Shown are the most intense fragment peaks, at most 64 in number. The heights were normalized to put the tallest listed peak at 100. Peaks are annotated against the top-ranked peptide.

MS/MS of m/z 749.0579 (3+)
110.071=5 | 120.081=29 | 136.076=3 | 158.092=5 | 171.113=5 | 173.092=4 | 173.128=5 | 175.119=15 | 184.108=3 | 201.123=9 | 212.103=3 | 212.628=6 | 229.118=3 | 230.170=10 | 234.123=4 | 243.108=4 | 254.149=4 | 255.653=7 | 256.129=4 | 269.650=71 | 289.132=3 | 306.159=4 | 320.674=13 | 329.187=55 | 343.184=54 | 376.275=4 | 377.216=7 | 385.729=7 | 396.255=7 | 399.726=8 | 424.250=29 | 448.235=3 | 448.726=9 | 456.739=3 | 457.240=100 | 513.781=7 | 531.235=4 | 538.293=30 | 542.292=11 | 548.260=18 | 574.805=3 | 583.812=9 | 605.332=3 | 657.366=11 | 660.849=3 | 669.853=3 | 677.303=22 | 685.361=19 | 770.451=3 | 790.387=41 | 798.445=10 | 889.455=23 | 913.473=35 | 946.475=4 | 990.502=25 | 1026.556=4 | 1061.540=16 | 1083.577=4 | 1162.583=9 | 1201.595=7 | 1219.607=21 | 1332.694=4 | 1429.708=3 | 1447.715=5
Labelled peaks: 457.240 b6 2+; 269.650 b3 2+; 343.184 b4 2+; 790.387 y6; 913.473 b6; 538.293 b3; 424.250 b2; 120.081 Imm-F; 990.502 y8; 889.455 y7; 677.303 y5; 1219.607 y11; 685.361 b4; 548.260 y4; 1061.540 y9; 175.119 y1; 657.366 a4; 542.292 b8 2+; 798.445 b5; 230.170 whole tag; 1162.583 y10; 448.726 b6-NH3 2+; 201.123 TV internal; 583.812 b9-H2O 2+; 399.726 b5 2+; 513.781 b7 2+; 396.255 a2; 1201.595 y11-H2O; 212.628 b2 2+; 158.092 y1-NH3; 173.128 TV-CO internal; 1447.715 y13; 171.113 LG internal; 110.071 Imm-H; 243.108 NQ internal; 1026.556 b7; 1083.577 b8; 1332.694 y12; 306.159 y2; 531.235 y4-NH3; 173.092 TA internal; 229.118 LD internal; 289.132 y2-NH3; 1429.708 y13-H2O; 770.451 a5; 448.235 b6-H2O 2+; 669.853 b11-H2O 2+
Sequence: [+229.1629]-GHNFLDLGTATVLENQMR (firm, 99%)
Elemental formula: C94[13C]4H158N27[15N]O30S | Error: -0.2 ppm | Protein: Eukaryotic translation initiation factor 3 subunit H (eIF3h, Q9U9Q4) | Position in protein: 208-225 | Organism: Drosophila melanogaster | Neutral mass: 2244.152 Da

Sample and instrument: This sample is of Drosophila melanogaster origin. Sample conditions: material: embryos; time: 18-24 h after egg laying; extract: anti-HA immunoprecipitation; mixed conditions: BRWD3-HA IP and Oregon-R control IP, 3 replicates each. Protein digestion was performed with trypsin. Mass spectrometer Orbitrap Fusion, fragmentation HCD.